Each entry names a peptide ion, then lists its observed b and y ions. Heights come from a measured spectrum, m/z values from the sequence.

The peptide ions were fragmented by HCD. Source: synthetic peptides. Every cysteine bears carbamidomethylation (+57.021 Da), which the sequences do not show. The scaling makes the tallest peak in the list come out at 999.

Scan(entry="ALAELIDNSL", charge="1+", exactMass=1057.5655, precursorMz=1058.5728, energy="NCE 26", ms2=[(498.292, 999, "b5"), (611.376, 480, "b6"), (385.208, 380, "b4"), (927.478, 270, "b9"), (726.403, 220, "b7"), (561.288, 150, "y5"), (674.372, 110, "y6"), (840.446, 110, "b8"), (256.166, 60, "b3"), (803.415, 50, "y7"), (874.452, 40, "y8"), (185.128, 30, "b2"), (448.204, 30, "y4"), (333.177, 20, "y3")])

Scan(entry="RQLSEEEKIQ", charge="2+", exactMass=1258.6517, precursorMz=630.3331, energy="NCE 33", ms2=[(872.411, 999, "b7"), (557.299, 709, "b9 2+"), (1000.506, 669, "b8"), (743.368, 360, "b6"), (147.076, 280, "y1"), (260.160, 270, "y2"), (614.326, 150, "b5"), (500.757, 70, "b8 2+"), (398.251, 60, "b3"), (1113.590, 60, "b9"), (485.283, 50, "b4"), (388.255, 40, "y3")])

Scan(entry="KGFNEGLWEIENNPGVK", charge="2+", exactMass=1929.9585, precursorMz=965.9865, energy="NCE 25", ms2=[(400.255, 999, "y4"), (1185.590, 507, "y10"), (999.511, 403, "y9"), (746.383, 388, "b7"), (1355.695, 388, "y12"), (1531.718, 388, "b13"), (757.384, 313, "y7"), (576.278, 298, "b5"), (870.468, 298, "y8"), (932.462, 268, "b8"), (628.341, 253, "y6"), (1061.505, 253, "b9"), (1174.589, 253, "b10"), (1303.632, 224, "b11"), (514.298, 179, "y5"), (147.113, 149, "y1"), (892.934, 149, "b16 2+"), (333.192, 119, "b3"), (1484.738, 119, "y13"), (901.939, 104, "y16 2+"), (1298.674, 104, "y11"), (1417.675, 104, "b12"), (246.181, 89, "y2"), (766.362, 89, "b13 2+"), (633.299, 75, "b6"), (843.400, 75, "b15 2+"), (1784.860, 75, "b16"), (1802.871, 75, "y16"), (447.235, 60, "b4"), (531.256, 60, "b9 2+"), (1598.781, 60, "y14"), (500.259, 45, "y9 2+"), (186.124, 30, "b2"), (303.203, 30, "y3"), (742.873, 30, "y13 2+"), (1685.792, 30, "b15")])

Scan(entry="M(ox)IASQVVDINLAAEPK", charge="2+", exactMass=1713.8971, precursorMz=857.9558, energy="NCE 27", ms2=[(1069.589, 999, "y10"), (261.127, 914, "b2"), (332.164, 880, "b3"), (1168.657, 762, "y11"), (1383.748, 626, "y13"), (970.520, 593, "y9"), (1454.785, 525, "y14"), (244.166, 474, "y2"), (646.323, 305, "b6"), (1296.716, 254, "y12"), (742.409, 220, "y7"), (855.493, 220, "y8"), (547.254, 186, "b5"), (515.282, 169, "y5"), (419.196, 135, "b4"), (444.245, 135, "y4"), (373.208, 85, "y3"), (628.366, 68, "y6"), (727.896, 68, "y14 2+")])

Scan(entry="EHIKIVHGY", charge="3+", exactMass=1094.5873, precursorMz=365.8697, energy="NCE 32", ms2=[(376.162, 999, "y3"), (182.081, 789, "y1"), (267.109, 710, "b2"), (475.230, 473, "y4"), (239.103, 368, "y2"), (380.193, 315, "b3"), (588.314, 237, "y5"), (457.764, 158, "b8 2+"), (716.409, 158, "y6"), (358.708, 105, "y6 2+"), (483.780, 79, "y8 2+"), (415.250, 53, "y7 2+"), (508.288, 26, "b4")])

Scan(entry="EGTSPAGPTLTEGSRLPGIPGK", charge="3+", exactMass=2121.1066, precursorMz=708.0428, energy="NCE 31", ms2=[(301.187, 999, "y3"), (874.489, 869, "y18 2+"), (790.444, 509, "y16 2+"), (761.933, 260, "y15 2+"), (825.962, 220, "y17 2+"), (918.005, 120, "y19 2+"), (568.345, 110, "y6"), (288.119, 90, "b3"), (147.113, 80, "y1"), (204.134, 80, "y2"), (1211.674, 80, "y12"), (187.071, 70, "b2"), (606.341, 60, "y12 2+"), (375.151, 50, "b4"), (981.584, 50, "y10"), (1110.627, 40, "y11"), (491.296, 30, "y10 2+"), (662.883, 30, "y13 2+"), (713.407, 30, "y14 2+"), (555.817, 20, "y11 2+"), (681.429, 20, "y7"), (1324.758, 20, "y13"), (341.218, 10, "y7 2+"), (414.271, 10, "y4"), (968.529, 10, "y20 2+")])

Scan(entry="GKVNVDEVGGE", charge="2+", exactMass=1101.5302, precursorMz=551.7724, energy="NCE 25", ms2=[(262.103, 999, "y3"), (148.060, 989, "y1"), (205.082, 839, "y2"), (841.441, 819, "b8"), (498.303, 460, "b5"), (898.463, 410, "b9"), (361.172, 350, "y4"), (742.373, 310, "b7"), (955.484, 310, "b10"), (605.241, 260, "y6"), (613.330, 150, "b6"), (186.124, 140, "b2"), (399.235, 120, "b4"), (285.192, 80, "b3"), (490.214, 70, "y5"), (704.310, 60, "y7"), (449.735, 40, "b9 2+"), (478.246, 40, "b10 2+"), (818.353, 30, "y8"), (917.421, 30, "y9"), (371.690, 20, "b7 2+"), (421.224, 20, "b8 2+")])

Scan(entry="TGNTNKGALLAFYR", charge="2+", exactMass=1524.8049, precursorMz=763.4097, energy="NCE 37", ms2=[(910.515, 999, "y8"), (1038.609, 260, "y9"), (853.493, 230, "y7"), (782.456, 190, "y6"), (1152.652, 190, "y10"), (556.288, 180, "y4"), (669.372, 170, "y5"), (175.119, 160, "y1"), (273.119, 120, "b3"), (159.076, 80, "b2"), (485.251, 80, "y3"), (338.182, 70, "y2"), (374.167, 60, "b4"), (1253.700, 60, "y11"), (519.808, 40, "y9 2+"), (488.210, 20, "b5"), (673.326, 20, "b7"), (684.375, 20, "y12 2+"), (712.886, 20, "y13 2+"), (857.448, 20, "b9"), (576.830, 10, "y10 2+"), (627.354, 10, "y11 2+")])

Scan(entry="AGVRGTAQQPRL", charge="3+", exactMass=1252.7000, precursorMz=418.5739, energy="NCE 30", ms2=[(385.256, 999, "y3"), (613.342, 470, "b7"), (513.314, 440, "y4"), (591.839, 290, "y11 2+"), (741.400, 280, "b8"), (542.305, 270, "b6"), (132.102, 210, "y1"), (371.204, 140, "b8 2+"), (641.373, 130, "y5"), (193.132, 100, "y3 2+"), (129.066, 90, "b2"), (288.203, 70, "y2"), (384.235, 50, "b4"), (563.328, 50, "y10 2+"), (307.174, 30, "b7 2+")])

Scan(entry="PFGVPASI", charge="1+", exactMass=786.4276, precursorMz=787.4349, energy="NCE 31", ms2=[(387.224, 999, "y4"), (302.150, 909, "b3"), (401.218, 400, "b4"), (245.128, 260, "b2"), (219.134, 160, "y2"), (290.171, 60, "y3"), (498.271, 50, "b5"), (569.308, 40, "b6"), (656.340, 40, "b7"), (486.292, 20, "y5")])

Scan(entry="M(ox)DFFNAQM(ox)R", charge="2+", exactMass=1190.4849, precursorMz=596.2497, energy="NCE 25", ms2=[(782.361, 999, "y6"), (410.138, 949, "b3"), (635.293, 909, "y5"), (263.070, 829, "b2"), (929.430, 470, "y7"), (521.250, 460, "y4"), (450.213, 340, "y3"), (322.154, 170, "y2"), (1044.457, 160, "y8"), (557.206, 140, "b4"), (175.119, 100, "y1"), (465.219, 90, "y7 2+"), (742.286, 80, "b6"), (671.249, 70, "b5"), (391.684, 40, "y6 2+"), (318.150, 30, "y5 2+"), (870.345, 20, "b7")])

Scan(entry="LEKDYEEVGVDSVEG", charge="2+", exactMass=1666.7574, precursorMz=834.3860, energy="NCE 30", ms2=[(1006.473, 999, "b8"), (1063.494, 659, "b9"), (907.404, 613, "b7"), (205.082, 590, "y2"), (1162.563, 522, "b10"), (778.362, 477, "b6"), (1364.622, 409, "b12"), (486.256, 318, "b4"), (682.814, 295, "b12 2+"), (304.150, 272, "y3"), (649.319, 272, "b5"), (1277.590, 272, "b11"), (243.134, 250, "b2"), (532.251, 250, "b9 2+"), (1463.690, 227, "b13"), (639.298, 182, "b11 2+"), (761.368, 159, "y8"), (662.299, 136, "y7"), (581.785, 114, "b10 2+"), (506.209, 91, "y5"), (391.182, 68, "y4"), (503.740, 68, "b8 2+"), (890.410, 68, "y9"), (1425.638, 68, "y13"), (732.349, 45, "b13 2+")])